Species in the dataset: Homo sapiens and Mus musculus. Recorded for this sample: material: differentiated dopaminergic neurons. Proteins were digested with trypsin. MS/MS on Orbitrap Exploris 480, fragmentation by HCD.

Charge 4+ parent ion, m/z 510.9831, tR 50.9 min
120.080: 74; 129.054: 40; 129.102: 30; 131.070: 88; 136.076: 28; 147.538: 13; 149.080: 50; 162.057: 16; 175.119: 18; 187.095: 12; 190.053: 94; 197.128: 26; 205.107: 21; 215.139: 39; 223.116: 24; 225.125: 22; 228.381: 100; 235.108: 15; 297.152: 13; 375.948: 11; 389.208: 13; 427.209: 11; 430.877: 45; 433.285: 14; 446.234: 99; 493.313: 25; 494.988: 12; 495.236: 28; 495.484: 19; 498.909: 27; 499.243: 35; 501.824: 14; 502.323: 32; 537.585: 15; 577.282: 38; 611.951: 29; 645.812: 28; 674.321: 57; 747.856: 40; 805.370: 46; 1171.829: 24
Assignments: 446.234 (y7(2+)), 190.053 (b1), 120.080 (Imm-F), 674.321 (y11(2+)), 805.370 (y13(2+)), 430.877 (y10(3+)), 747.856 (y12(2+)), 577.282 (y9(2+)), 499.243 (y12(3+) iso1), 495.236 (y8-NH3(2+)), 645.812 (y10(2+)), 498.909 (y12(3+)), 175.119 (y1), 162.057 (a1)
Putative IDs:
1) [Acetyl]-M[Oxidation]ELDFGHFDERDKTSR (99%)
PTMs: acetylation on the N-terminus and oxidation on M1
Elemental formula: C86H129N25O31S
Intensity explained: 47%
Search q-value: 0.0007
Order not shown by the fragments: E2-L3, F8-D9, E10-S15